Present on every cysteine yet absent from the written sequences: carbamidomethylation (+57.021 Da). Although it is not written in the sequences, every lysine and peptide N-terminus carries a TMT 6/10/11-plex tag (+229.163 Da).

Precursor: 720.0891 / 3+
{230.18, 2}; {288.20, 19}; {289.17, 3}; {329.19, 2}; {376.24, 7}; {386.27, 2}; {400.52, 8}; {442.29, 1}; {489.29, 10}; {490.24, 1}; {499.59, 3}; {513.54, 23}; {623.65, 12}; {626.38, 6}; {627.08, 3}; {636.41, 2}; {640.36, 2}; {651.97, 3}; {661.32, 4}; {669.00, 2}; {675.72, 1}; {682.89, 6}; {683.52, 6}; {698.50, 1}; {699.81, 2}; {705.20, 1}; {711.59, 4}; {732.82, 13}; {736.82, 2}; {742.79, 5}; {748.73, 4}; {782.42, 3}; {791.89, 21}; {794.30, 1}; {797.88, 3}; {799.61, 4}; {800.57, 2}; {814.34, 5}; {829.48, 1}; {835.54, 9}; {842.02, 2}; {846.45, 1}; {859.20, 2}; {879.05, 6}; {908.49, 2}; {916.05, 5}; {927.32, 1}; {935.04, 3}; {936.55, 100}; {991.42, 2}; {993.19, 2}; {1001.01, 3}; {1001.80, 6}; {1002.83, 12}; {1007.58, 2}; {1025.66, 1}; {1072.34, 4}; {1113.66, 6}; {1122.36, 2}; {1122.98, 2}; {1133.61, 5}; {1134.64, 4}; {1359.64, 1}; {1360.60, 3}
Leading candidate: VLKPEPELVYEDLR 99%
Mods: only the fixed ones
Formula: C94[13C]8H166N20[15N]2O28
Theoretical neutral mass: 2157.2451 Da
Cleavages seen: 7 of 13
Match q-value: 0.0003
From protein: Polymeric immunoglobulin receptor (PIGR, P01833)
Taxon: Homo sapiens
Observed mass: 2157.245 Da
Peptide ends: one end was not made by the enzyme
Annotation: 288.20 = y2, 400.52 = b3++, 513.54 = b5++, 623.65 = y10-NH3++, 626.38 = b7++, 682.89 = b8++, 732.82 = b9++, 799.61 = b3, 800.57 = b3 iso1, 814.34 = b10++, 1007.58 = b5-H2O, 1133.61 = y9, 1134.64 = y9 iso1, 1359.64 = y11

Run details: The sample under study is from Homo sapiens. Experimental condition: material: bronchoalveolar lavage fluid supernatant; mixed groups: active TB pretreatment and end of treatment in one TMT set; extract: albumin and IgG depleted, C18 StageTip fractionated peptides; fraction: fraction 5. Proteins were subjected to digestion with trypsin. The peptide ions were fragmented by CID; the mass spectrometer was Orbitrap Fusion Lumos. Fragment tolerance: 0.5 m/z.